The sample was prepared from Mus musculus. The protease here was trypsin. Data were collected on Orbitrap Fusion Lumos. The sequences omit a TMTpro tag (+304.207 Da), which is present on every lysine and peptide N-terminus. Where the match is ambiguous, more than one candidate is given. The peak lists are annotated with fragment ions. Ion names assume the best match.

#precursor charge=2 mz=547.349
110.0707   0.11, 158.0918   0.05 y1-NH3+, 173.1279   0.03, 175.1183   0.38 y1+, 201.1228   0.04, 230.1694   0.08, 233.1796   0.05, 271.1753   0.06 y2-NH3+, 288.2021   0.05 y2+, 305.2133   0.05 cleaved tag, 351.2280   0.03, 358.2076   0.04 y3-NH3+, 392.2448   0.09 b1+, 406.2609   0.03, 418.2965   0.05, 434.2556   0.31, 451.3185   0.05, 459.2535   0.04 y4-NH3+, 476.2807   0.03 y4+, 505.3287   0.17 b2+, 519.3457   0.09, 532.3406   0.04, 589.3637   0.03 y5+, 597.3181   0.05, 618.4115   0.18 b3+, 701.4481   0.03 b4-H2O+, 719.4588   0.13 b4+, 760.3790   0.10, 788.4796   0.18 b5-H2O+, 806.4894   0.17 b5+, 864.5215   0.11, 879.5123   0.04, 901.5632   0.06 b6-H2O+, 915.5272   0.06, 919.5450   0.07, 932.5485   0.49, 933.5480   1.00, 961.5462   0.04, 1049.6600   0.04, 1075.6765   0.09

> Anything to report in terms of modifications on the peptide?
Nope.

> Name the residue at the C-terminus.
Residue: arginine (R).

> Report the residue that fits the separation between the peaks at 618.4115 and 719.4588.
Between the peaks lies a gap of 101.0473, matching threonine (T), for which the residue mass is 101.0477.

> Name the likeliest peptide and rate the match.
* SLITSIR: 95%

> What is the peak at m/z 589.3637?
m/z: 589.3637 | Ion: y5+ | Description: the last 5 residues (ITSIR), charge 1+

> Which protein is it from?
Talin-2 (Tln2, Q71LX4), residues 1649 to 1655 (other genes whose proteins hold it: 1).